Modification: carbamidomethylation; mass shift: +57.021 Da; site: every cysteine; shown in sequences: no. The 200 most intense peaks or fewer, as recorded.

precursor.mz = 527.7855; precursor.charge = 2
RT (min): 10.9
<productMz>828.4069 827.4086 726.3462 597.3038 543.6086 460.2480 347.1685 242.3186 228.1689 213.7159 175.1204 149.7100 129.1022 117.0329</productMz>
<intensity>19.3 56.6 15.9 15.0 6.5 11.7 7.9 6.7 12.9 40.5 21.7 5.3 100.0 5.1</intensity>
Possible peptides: {"VKTEHLGDR": "99%"}
Mods: none; Calculated mass: 1053.5567 Da; Error: -0.2 ppm; Intensity explained: 50%; Bonds covered: 6 of 8; Protein: Phenylalanine--tRNA ligase alpha subunit (pheS, P9WFU3); Protein's organism: Mycobacterium tuberculosis; Order not shown by the fragments: V1-K2, G7-D8
Peak identities:
y1 175.1204
y3 347.1685
y4 460.2480
y5 597.3038
y6 726.3462
y7 827.4086
b2 228.1689
y7 isotope 828.4069

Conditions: Sample source (organism): Mycobacterium tuberculosis. Sample conditions: material: cells; medium: Middlebrook 7H9 with OADC; extract: whole-cell lysate, in-gel trypsin digest. Digestion of the proteins employed trypsin. Data were collected on Q Exactive.